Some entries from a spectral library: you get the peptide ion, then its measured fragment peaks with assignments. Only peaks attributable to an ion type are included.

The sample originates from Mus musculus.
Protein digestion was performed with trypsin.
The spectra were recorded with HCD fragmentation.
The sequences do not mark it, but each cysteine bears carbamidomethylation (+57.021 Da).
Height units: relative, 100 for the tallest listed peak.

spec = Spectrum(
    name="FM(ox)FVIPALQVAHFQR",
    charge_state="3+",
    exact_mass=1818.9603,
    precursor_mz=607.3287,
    MZ=[175.12,231.11,295.11,442.18,583.82,587.30,640.36,658.34,757.41,885.47,998.55,1166.64],
    relInt=[31.5,17.9,44.1,17.6,100.0,25.4,19.0,36.4,32.4,26.7,14.3,55.6],
    annotation=["y1","b2-CH4SO","b2","b3","y10++","y4","y11++","y5","y6","y7","y8","y10"]
)
Reliability: 0.99